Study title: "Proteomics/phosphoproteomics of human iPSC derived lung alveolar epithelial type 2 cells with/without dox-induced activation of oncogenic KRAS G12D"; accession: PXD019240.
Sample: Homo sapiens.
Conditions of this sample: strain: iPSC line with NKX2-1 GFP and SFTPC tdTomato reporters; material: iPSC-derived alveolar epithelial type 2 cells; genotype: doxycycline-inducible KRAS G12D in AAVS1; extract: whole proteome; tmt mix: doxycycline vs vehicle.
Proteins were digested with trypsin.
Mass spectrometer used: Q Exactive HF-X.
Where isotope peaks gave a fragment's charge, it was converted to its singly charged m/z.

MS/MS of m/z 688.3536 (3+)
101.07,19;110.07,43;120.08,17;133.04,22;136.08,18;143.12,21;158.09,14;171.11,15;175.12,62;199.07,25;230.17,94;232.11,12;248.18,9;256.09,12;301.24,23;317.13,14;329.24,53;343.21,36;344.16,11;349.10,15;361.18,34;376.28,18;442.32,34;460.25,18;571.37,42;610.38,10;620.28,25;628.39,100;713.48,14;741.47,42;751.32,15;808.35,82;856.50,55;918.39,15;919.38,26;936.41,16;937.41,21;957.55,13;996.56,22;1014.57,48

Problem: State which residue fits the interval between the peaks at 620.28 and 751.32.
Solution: The match is methionine (M): gap 131.04, residue mass 131.04.

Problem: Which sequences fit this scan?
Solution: [TMT6plex]-VIEGLDTGLQGMC[Carbamidomethyl]VGER
Estimated probability: 0.99

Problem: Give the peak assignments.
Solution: y_1 = 175.12, y_3 = 361.18, y_4 = 460.25, y_5 = 620.28, y_6 = 751.32, y_7 = 808.35, y_8 = 936.41, b_1 = 329.24, b_2 = 442.32, b_3 = 571.37, b_4 = 628.39, b_5 = 741.47, b_6 = 856.50, b_7 = 957.55, b_8 = 1014.57, y_1-17 = 158.09, y_3-17 = 344.16, y_8-18 = 918.39, y_8-17 = 919.38, b_4-18 = 610.38, b_8-18 = 996.56, a_1 = 301.24, a_5 = 713.48, int GL-28 = 143.12, int GL = 171.11, int QGM = 317.13, int GMC[Carbamidomethyl] = 349.10, imm Q = 101.07, imm C(cam) = 133.04, intact tag = 230.17

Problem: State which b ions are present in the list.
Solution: b1, b2, b3, b4, b5, b6, b7 and b8.

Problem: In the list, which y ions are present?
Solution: y1, y3, y4, y5, y6, y7 and y8.